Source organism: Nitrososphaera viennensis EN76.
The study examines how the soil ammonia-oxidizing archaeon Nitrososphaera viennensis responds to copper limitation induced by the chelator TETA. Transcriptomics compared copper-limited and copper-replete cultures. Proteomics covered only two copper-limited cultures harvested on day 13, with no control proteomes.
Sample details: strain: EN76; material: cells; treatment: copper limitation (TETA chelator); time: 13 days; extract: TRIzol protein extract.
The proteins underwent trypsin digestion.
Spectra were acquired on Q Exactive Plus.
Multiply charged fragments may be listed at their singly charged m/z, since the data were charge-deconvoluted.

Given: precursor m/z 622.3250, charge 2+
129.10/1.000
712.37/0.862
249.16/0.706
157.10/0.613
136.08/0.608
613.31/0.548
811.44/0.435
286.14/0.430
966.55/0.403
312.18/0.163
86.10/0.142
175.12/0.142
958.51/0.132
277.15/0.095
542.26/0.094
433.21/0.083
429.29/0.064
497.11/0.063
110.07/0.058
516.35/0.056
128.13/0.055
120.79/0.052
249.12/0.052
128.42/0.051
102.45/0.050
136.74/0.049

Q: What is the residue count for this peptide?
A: The peptide has 11 residues.

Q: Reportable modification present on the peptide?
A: No, nothing to report.

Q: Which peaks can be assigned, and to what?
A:
175.12 → y1+
312.18 → y2+
542.26 → y4+
613.31 → y5+
712.37 → y6+
811.44 → y7+
958.51 → y8+
157.10 → b2+
286.14 → b3+
433.21 → b4+
129.10 → a2+
110.07 → imm. H

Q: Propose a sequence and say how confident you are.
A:
1) GVEFVVATEHR [99%]

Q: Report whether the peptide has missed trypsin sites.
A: No.

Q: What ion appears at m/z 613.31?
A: The signal at m/z 613.31 corresponds to y5+, namely the last 5 residues (ATEHR), charge 1+.